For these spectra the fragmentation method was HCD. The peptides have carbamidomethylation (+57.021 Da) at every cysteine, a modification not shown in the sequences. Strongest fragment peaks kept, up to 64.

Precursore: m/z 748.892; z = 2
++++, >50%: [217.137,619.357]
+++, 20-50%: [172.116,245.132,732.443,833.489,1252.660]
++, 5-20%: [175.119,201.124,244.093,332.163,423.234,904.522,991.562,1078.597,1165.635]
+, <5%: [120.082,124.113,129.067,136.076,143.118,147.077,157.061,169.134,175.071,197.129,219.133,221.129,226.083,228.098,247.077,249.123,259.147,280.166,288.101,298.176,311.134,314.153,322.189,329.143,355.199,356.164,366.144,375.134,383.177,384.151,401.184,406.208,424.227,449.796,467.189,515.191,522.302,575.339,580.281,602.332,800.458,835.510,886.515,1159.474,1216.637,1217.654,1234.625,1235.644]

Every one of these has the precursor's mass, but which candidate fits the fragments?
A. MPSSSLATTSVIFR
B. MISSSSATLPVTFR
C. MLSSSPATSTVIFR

B: MISSSSATLPVTFR.

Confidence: 99%
Peak assignments:
- imm. F, 120.082
- int(SS-CO), 147.077
- int(SS-H2O), 157.061
- int(PV-CO), 169.134
- int(SS), 175.071
- y1, 175.119
- int(PV), 197.129
- int(IS), 201.124
- a2, 217.137
- int(TF-CO), 221.129
- b2, 245.132
- int(TF), 249.123
- int(PVT-H2O), 280.166
- int(PVT), 298.176
- b3-H2O, 314.153
- y2, 322.189
- b3, 332.163
- b4-H2O, 401.184
- y3-NH3, 406.208
- y3, 423.234
- y4, 522.302
- y5-NH3, 602.332
- y5, 619.357
- y6, 732.443
- y7, 833.489
- y8-H2O, 886.515
- y8, 904.522
- y9, 991.562
- y10, 1078.597
- y11, 1165.635
- y12-H2O, 1234.625
- y12-NH3, 1235.644
- y12, 1252.660